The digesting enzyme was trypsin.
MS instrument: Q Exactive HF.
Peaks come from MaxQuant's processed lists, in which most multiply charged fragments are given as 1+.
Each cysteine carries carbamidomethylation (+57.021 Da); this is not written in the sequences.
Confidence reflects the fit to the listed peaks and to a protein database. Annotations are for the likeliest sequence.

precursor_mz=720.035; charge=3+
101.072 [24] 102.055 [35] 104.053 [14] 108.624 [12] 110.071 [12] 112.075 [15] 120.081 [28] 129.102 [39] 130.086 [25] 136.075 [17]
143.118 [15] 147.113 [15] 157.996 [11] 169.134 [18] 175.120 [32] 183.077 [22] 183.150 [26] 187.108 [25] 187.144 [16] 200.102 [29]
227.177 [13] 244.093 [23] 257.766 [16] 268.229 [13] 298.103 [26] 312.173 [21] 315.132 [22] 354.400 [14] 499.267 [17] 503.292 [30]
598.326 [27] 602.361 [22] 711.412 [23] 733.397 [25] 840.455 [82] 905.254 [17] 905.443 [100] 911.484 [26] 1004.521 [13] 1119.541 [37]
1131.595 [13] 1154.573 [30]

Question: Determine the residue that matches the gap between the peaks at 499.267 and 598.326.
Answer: The separation is 99.059, consistent with valine (V) at residue mass 99.068.

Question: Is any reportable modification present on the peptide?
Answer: No modification to report.

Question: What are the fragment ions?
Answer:
- immonium Q, 101.072
- immonium E, 102.055
- immonium M, 104.053
- y1, 175.120
- int. AQ, 200.102
- int. QD, 244.093
- b4, 499.267
- y4, 503.292
- b5, 598.326
- y5, 602.361
- b6, 711.412
- y6, 733.397
- b7, 840.455
- y8, 905.443
- b8, 911.484
- y9, 1004.521
- y10, 1119.541
- b10, 1154.573

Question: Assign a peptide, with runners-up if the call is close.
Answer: LRNDVLEAQDVGDMVTNLR, 99%

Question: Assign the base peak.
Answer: The annotation at m/z 905.443 is y8, which stands for the last 8 residues (GDMVTNLR), charge 1+.

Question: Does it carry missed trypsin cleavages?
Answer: missed=1; after R2.